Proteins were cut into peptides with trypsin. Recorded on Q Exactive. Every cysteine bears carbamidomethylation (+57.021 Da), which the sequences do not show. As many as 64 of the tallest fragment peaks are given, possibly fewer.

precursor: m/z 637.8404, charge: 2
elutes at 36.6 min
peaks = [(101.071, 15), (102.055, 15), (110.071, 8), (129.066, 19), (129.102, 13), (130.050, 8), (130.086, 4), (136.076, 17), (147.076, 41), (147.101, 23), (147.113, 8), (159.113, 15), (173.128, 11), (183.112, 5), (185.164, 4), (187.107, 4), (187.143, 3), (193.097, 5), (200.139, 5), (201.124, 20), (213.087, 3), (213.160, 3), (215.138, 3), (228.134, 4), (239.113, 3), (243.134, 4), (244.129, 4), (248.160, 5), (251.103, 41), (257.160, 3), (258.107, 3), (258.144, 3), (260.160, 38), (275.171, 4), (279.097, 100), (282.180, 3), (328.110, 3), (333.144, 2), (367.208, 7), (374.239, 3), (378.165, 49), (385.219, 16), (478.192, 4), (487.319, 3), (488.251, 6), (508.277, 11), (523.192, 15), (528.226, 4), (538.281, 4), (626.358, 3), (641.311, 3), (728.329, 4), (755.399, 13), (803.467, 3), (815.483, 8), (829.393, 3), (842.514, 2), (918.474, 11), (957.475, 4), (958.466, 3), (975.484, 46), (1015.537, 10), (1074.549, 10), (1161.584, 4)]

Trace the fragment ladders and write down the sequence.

The 2+ precursor at m/z 637.8404 corresponds to a neutral mass of 1273.666 Da.

y-ion ladder, read starting at the C-terminus, from H2O plus a proton (19.018):
y1 147.113: +128.095 = K
y2 248.160: +101.047 = T
y3 385.219: +137.059 = H
y5 626.358: +241.139 = possibly L/I + Q
y6 755.399: +129.041 = E
y7 918.474: +163.075 = Y
y8 975.484: +57.010 = G
y9 1074.549: +99.065 = V
y10 1161.584: +87.035 = S
Step from the last y ion to MH+: 113.09 = L/I

Result: LSVGYE<241.139>HTK, incomplete where a mass is shown. Any L could be I.

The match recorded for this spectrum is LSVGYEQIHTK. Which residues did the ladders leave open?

The gap of 241.139 is QI, calculated 241.143.
The peptide's calculated mass is 1273.667 Da.

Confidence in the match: high
Peak labels: 101.071 = imm. Q | 102.055 = imm. E | 110.071 = imm. H | 129.102 = y1-H2O | 130.086 = y1-NH3 | 136.076 = imm. Y | 147.113 = y1 | 173.128 = a2 | 183.112 = b2-H2O | 201.124 = b2 | 244.129 = internal-SVG | 248.160 = y2 | 282.180 = b3-H2O | 367.208 = y3-H2O | 385.219 = y3 | 478.192 = internal-GYEQ | 488.251 = y8++ | 626.358 = y5 | 755.399 = y6 | 918.474 = y7 | 957.475 = y8-H2O | 958.466 = y8-NH3 | 975.484 = y8 | 1074.549 = y9 | 1161.584 = y10